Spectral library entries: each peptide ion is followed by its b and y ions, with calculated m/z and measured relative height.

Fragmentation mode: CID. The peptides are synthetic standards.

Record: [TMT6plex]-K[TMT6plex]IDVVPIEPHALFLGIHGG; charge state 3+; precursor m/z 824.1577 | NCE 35
270.120 9 y3
294.218 2 b1(2+)
383.204 1 y4
407.235 5 y8(2+)
408.273 100 b3(2+)
440.225 6 y5
442.753 1 y9(2+)
457.807 31 b4(2+)
507.342 88 b5(2+)
511.283 5 y10(2+)
553.309 31 y6
555.868 22 b6(2+)
559.809 21 y11(2+)
587.428 3 b1
612.410 23 b7(2+)
624.330 7 y12(2+)
676.931 78 b8(2+)
680.872 10 y13(2+)
700.378 15 y7
725.458 31 b9(2+)
729.399 76 y14(2+)
778.933 12 y15(2+)
793.987 35 b10(2+)
813.462 6 y8
815.539 14 b3
828.467 1 y16(2+)
829.506 20 b11(2+)
884.499 13 y9
885.981 26 y17(2+)
914.608 14 b4
942.523 1 y18(2+)
959.582 30 b13(2+)
1013.676 76 b5
1016.124 23 b14(2+)
1021.558 8 y10
1044.635 44 b15(2+)
1101.177 57 b16(2+)
1118.611 45 y11
1223.813 6 b7
1247.653 6 y12
1352.855 31 b8
1360.737 2 y13
1457.790 27 y14
1556.858 1 y15
1655.927 6 y16
1658.004 1 b11

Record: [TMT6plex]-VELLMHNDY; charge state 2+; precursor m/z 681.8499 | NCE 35
329.239 4 b1
411.151 3 y3
453.213 2 y7(2+)
458.281 29 b2
476.778 31 b6(2+)
517.734 6 y8(2+)
533.799 53 b7(2+)
548.210 18 y4
571.365 21 b3
591.313 100 b8(2+)
684.449 11 b4
792.334 3 y6
815.490 59 b5
905.419 9 y7
952.549 19 b6
1034.461 3 y8

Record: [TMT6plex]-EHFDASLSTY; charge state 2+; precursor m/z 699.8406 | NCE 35
283.129 15 y2
359.213 2 b1
370.161 15 y3
415.206 36 b5(2+)
458.722 64 b6(2+)
483.245 6 y4
496.272 11 b2
515.264 47 b7(2+)
558.780 100 b8(2+)
570.277 9 y5
609.304 43 b9(2+)
641.314 6 y6
643.340 30 b3
758.367 17 b4
829.404 28 b5
903.409 2 y8
916.436 28 b6
1029.520 77 b7
1116.552 21 b8

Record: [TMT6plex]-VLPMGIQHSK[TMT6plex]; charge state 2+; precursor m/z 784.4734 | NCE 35
329.239 35 b1
376.276 17 y1
442.323 48 b2
449.769 4 y6(2+)
463.308 21 y2
515.289 4 y7(2+)
539.375 2 b3
563.816 15 y8(2+)
596.839 2 b9(2+)
600.367 17 y3
620.358 17 y9(2+)
670.416 10 b4
727.437 13 b5
728.425 17 y4
840.521 12 b6
841.509 10 y5
898.531 13 y6
968.580 13 b7
1029.571 6 y7
1105.639 8 b8
1126.624 100 y8
1192.671 8 b9
1239.708 23 y9

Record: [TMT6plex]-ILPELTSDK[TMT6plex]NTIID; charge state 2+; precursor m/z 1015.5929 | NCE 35
343.254 23 b1
456.338 45 b2
682.434 15 b4
728.445 10 b9(2+)
785.466 24 b10(2+)
787.927 4 y12(2+)
795.518 12 b5
835.990 43 b11(2+)
844.469 5 y13(2+)
892.532 100 b12(2+)
896.565 11 b6
932.561 53 y6
949.074 79 b13(2+)
983.597 14 b7
1047.588 6 y7
1098.624 51 b8
1134.620 9 y8
1235.668 12 y9
1348.752 9 y10
1477.795 2 y11
1574.848 56 y12
1670.973 2 b11
1687.932 16 y13

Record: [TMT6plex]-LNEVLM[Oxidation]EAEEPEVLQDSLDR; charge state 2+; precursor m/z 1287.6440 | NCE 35
457.297 8 b2
490.262 46 y4
586.340 29 b3
685.408 29 b4
733.348 8 y6
798.492 38 b5
846.432 21 y7
945.528 29 b6
994.978 4 y17(2+)
1059.499 8 y18(2+)
1074.543 29 y9
1145.607 17 b8
1171.595 100 y10
1274.650 12 b9
1300.638 29 y11
1403.693 67 b10
1429.681 21 y12
1500.718 38 y13
1629.760 29 y14
1728.856 17 b13
1776.796 17 y15
1841.940 4 b14
1889.880 12 y16
1969.999 4 b15
1988.948 4 y17